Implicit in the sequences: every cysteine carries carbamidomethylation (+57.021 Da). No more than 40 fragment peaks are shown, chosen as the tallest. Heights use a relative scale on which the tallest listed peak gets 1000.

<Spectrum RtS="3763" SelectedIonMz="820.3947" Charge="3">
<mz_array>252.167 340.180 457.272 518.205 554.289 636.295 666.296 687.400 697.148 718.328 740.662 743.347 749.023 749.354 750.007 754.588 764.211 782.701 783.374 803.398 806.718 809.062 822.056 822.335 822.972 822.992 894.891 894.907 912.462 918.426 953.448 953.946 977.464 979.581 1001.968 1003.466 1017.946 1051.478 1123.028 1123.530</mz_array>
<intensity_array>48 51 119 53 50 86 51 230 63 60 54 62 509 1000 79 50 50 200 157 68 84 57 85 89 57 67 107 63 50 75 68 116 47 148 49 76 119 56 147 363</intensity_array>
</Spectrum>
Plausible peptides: {"LTPLEACAHSFFDELRDPNVK": "60%", "something else": "40%"}
Neutral mass: 2458.162 Da
Peaks accounted for: 457.272 (y4), 953.448 (y16²⁺), 1123.028 (y19²⁺ +PLE), 749.023 (y19³⁺), 1001.968 (b17²⁺), 554.289 (y5-H2O), 749.354 (y19³⁺ M+1), 953.946 (y16²⁺ M+1), 1123.530 (y19²⁺ M+1)

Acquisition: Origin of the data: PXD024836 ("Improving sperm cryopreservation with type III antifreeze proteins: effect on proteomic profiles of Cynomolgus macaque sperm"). Sample conditions: organism: Macaca fascicularis; material: sperm. Peptides were produced with trypsin as the protease. Acquisition instrument: timsTOF Pro.